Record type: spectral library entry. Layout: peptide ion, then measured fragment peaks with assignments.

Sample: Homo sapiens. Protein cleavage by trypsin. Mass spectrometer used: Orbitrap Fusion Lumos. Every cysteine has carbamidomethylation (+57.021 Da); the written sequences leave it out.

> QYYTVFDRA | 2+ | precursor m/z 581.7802
- 101.071, 92 (a1)
- 110.072, 332
- 120.081, 243 (immonium F)
- 129.103, 332
- 132.102, 65
- 134.027, 87
- 136.076, 675 (immonium Y)
- 141.102, 69
- 159.113, 491
- 169.133, 82
- 173.128, 99
- 175.119, 135
- 178.337, 94
- 187.108, 519
- 191.118, 73
- 197.128, 80
- 200.140, 120
- 201.124, 1000
- 215.139, 91
- 223.156, 351
- 228.135, 77
- 229.117, 164
- 242.151, 240
- 246.124, 333
- 246.156, 187 (y2)
- 247.108, 389
- 251.151, 930
- 258.145, 361
- 264.135, 334 (a2)
- 274.120, 250 (b2-H2O)
- 292.129, 102 (b2)
- 313.190, 139
- 314.188, 83
- 315.174, 73
- 331.199, 115
- 361.199, 487
- 379.210, 357
- 410.175, 72
- 441.197, 142
- 465.301, 65
- 492.292, 119
- 493.297, 329
- 508.254, 554 (y4)
- 521.205, 169
- 537.758, 83
- 539.218, 97 (b4-NH3)
- 555.268, 78
- 564.344, 159
- 572.296, 871
- 572.776, 408 (precursor-H2O++)
- 573.284, 582
- 607.321, 335 (y5)
- 687.328, 91
- 708.370, 601 (y6)
- 757.413, 314
- 758.417, 600
- 774.348, 174
- 800.396, 69
- 839.501, 139
- 871.433, 709 (y7)
- 905.479, 147
- 935.364, 463
- 976.516, 314
- 1034.495, 90 (y8)
P(correct): 99%

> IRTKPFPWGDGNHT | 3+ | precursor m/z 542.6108
- 110.072, 769 (immonium H)
- 120.066, 143 (y1)
- 120.081, 152 (immonium F)
- 129.102, 329
- 136.075, 359
- 159.091, 147 (immonium W)
- 175.119, 238
- 187.108, 142
- 210.025, 130
- 245.128, 123
- 253.167, 169 (b2-NH3)
- 284.136, 134
- 298.697, 216 (b5++)
- 358.235, 732
- 362.684, 124
- 364.731, 1000
- 372.234, 238 (b6++)
- 377.681, 140
- 399.710, 346
- 405.699, 189
- 406.762, 500
- 420.758, 258 (b7++)
- 421.684, 305
- 433.185, 202 (y8-H2O++)
- 442.191, 322 (y8++)
- 453.195, 129
- 457.766, 144
- 493.931, 149
- 499.339, 152 (b4)
- 499.801, 280
- 502.922, 196
- 508.930, 152
- 509.262, 278
- 513.804, 227 (b8++)
- 519.694, 129
- 527.294, 127
- 530.934, 274
- 534.199, 129
- 536.610, 364 (precursor-H2O+++)
- 536.941, 738 (precursor-NH3+++)
- 537.285, 396
- 582.231, 186 (y6-H2O)
- 583.223, 148
- 600.235, 430 (y6)
- 661.356, 131
- 679.354, 127
- 679.862, 155
- 682.840, 146
- 685.357, 443 (b12++)
- 685.858, 548 (b12++ M+1)
- 713.392, 146
- 715.461, 465 (a6)
- 726.910, 151
- 735.911, 143
- 743.464, 733 (b6)
- 744.456, 299
- 768.315, 135 (y7-H2O)
- 769.296, 147 (y7-NH3)
- 786.320, 361 (y7)
- 787.341, 123
- 867.390, 250
- 883.374, 470 (y8)
- 899.466, 579
- 900.454, 158
P(correct): 99%

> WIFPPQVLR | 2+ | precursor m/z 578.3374
- 103.076, 55
- 120.081, 43 (immonium F)
- 130.066, 38
- 132.081, 20
- 133.086, 65
- 141.102, 18
- 147.102, 47
- 159.092, 118 (immonium W)
- 170.061, 53
- 175.120, 43 (y1)
- 177.113, 25
- 178.338, 26
- 187.087, 58
- 200.144, 73
- 217.134, 70 (FP-CO internal)
- 227.155, 56
- 232.113, 30
- 242.152, 59
- 245.130, 42 (FP internal)
- 255.150, 237
- 255.661, 24
- 272.177, 938 (a2)
- 280.679, 21
- 283.145, 57
- 284.679, 32
- 297.687, 161
- 300.172, 346 (b2)
- 306.697, 61 (y5++)
- 310.695, 273
- 323.206, 151
- 323.703, 230
- 336.711, 82
- 353.221, 56
- 355.222, 322 (y6++)
- 365.731, 104
- 366.229, 231
- 379.237, 447
- 402.220, 48
- 407.751, 18
- 408.258, 53
- 421.763, 87
- 428.757, 33 (y7++)
- 447.238, 32 (b3)
- 450.786, 73
- 457.283, 19
- 493.311, 140
- 521.242, 33
- 533.756, 88
- 535.837, 232
- 549.848, 31
- 568.350, 20
- 569.745, 125
- 569.833, 17
- 612.384, 293 (y5)
- 692.414, 50 (y6-NH3)
- 709.437, 865 (y6)
- 730.451, 20
- 815.507, 68
- 838.494, 18
- 839.472, 27 (y7-NH3)
- 856.506, 1000 (y7)
- 900.561, 111
- 969.592, 111 (y8)
- 985.614, 66
P(correct): 99%

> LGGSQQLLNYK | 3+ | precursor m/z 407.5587
- 101.071, 48 (immonium Q)
- 110.072, 36
- 129.066, 34
- 129.102, 345 (y1-H2O)
- 130.087, 166 (y1-NH3)
- 136.076, 561 (immonium Y)
- 147.113, 482 (y1)
- 152.107, 171
- 171.113, 42 (b2)
- 180.102, 123
- 181.061, 90
- 183.113, 86
- 184.072, 209
- 196.145, 73
- 197.129, 142
- 199.109, 32
- 205.097, 62
- 209.092, 82
- 213.110, 39
- 216.135, 255
- 224.140, 42
- 225.124, 81
- 226.119, 63
- 227.103, 157
- 228.134, 132 (b3)
- 233.092, 361
- 237.122, 100
- 244.130, 152
- 248.140, 39
- 250.119, 68
- 251.101, 50
- 261.087, 218
- 265.154, 40
- 266.150, 87
- 272.125, 43
- 278.114, 44
- 279.145, 46
- 292.166, 54 (y2-H2O)
- 294.147, 150
- 297.156, 46 (b4-H2O)
- 310.177, 1000 (y2)
- 315.166, 34 (b4)
- 318.182, 57
- 320.161, 76
- 327.134, 43
- 332.193, 40
- 344.161, 93
- 345.157, 52
- 351.167, 82
- 361.188, 38
- 362.172, 360
- 363.168, 322
- 371.171, 42
- 372.155, 76
- 379.198, 397
- 380.197, 167
- 389.184, 133
- 390.168, 325
- 391.165, 57
- 424.220, 116 (y3)
- 425.216, 42 (b5-H2O)
- 443.224, 31 (b5)
- 537.305, 153 (y4)
- 650.389, 62 (y5)
P(correct): 99%